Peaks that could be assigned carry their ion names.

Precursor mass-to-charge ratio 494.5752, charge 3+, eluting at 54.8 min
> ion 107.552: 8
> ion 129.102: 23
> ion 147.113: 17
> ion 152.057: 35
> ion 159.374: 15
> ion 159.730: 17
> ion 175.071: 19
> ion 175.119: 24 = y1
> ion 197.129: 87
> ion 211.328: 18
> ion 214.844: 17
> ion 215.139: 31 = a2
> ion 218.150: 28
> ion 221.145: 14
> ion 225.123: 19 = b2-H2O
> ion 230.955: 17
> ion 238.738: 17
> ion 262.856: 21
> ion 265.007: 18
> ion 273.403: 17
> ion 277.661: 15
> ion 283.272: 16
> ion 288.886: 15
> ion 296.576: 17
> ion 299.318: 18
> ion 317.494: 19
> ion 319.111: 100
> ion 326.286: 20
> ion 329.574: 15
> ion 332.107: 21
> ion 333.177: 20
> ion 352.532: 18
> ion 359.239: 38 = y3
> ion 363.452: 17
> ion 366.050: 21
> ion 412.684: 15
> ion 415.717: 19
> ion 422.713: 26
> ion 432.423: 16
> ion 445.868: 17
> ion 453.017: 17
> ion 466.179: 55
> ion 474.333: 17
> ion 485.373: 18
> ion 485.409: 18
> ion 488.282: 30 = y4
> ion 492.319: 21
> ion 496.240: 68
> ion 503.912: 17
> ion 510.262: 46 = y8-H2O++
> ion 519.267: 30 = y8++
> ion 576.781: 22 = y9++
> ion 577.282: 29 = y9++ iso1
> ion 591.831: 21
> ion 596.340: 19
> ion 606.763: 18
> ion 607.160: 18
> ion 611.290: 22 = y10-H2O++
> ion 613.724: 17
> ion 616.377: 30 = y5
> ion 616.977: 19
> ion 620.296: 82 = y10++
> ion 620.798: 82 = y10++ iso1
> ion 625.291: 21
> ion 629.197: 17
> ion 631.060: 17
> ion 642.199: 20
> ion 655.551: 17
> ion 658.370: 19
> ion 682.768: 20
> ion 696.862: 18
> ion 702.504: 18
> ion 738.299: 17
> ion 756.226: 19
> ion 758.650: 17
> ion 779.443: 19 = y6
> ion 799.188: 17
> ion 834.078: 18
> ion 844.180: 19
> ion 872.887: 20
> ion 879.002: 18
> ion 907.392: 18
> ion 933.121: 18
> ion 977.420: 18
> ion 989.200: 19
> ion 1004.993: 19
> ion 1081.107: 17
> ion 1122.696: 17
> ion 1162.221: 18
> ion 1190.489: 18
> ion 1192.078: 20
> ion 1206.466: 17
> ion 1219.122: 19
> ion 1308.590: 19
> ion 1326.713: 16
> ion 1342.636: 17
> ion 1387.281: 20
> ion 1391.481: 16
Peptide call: ELSDEEYKEALR
Est. probability: 0.99
Competing matches: none close
Precursor mass error: -0.5 ppm
Protein's organism: Chlamydomonas reinhardtii
Neutral mass: 1480.704 Da
Order not shown by the fragments: E1-L2, A10-L11

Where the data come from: The sample material stems from Chlamydomonas reinhardtii. Recorded for this sample: material: soluble secretome of mating gametes; extract: SDS-PAGE gel slice, tryptic digest. The peptides come from proteins digested with trypsin. Mass spectrometer used: Orbitrap Fusion.